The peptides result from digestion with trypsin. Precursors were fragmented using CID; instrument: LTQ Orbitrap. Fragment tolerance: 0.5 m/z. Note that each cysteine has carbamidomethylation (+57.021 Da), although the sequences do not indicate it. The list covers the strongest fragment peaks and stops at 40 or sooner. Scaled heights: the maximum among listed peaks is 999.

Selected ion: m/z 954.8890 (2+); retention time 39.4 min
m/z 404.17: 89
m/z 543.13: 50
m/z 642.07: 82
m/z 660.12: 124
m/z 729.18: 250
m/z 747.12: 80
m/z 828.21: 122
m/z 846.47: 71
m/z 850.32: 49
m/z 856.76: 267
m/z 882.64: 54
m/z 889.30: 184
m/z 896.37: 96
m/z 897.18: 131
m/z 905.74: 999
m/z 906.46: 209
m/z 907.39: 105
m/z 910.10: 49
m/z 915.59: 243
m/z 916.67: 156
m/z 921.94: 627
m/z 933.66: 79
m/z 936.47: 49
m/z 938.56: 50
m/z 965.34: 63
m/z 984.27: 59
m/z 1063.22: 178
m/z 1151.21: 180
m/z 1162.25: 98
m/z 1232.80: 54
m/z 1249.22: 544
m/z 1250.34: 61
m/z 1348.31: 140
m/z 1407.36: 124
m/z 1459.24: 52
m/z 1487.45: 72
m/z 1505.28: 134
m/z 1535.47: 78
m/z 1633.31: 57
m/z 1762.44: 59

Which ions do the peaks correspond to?
404.17 y3 +QEK, 896.37 y7, 1063.22 y8 +S(ph), 1162.25 y9 +V, 1249.22 y10 +S, 1348.31 y11 +V, 660.12 b6, 747.12 b7 +S, 1505.28 b13, 1633.31 b14 +Q, 1762.44 b15 +E, 965.34 y8-H3PO4, 1151.21 y10-H3PO4, 543.13 b5-H2O, 642.07 b6-H2O, 828.21 b8-H2O, 1407.36 b13-H3PO4, 1487.45 b13-H2O, 1535.47 b14-H3PO4, 729.18 y6 or b7-H2O, 905.74 precursor-H3PO4++

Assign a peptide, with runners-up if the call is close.
SCLAEVSVS(ph)S(ph)PEVQEK
Estimated confidence: 99%

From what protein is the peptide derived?
Homeobox protein Hox-D10 (Hoxd10, P28359), residues 230 to 245.

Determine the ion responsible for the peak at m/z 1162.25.
m/z 1162.25 is labelled y9, which refers to the last 9 residues (VSSPEVQEK), charge 1+.

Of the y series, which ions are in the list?
y3, y7, y8, y9, y10 and y11.

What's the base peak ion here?
m/z 905.74 is due to precursor-H3PO4++, that is, the whole peptide after loss of phosphoric acid.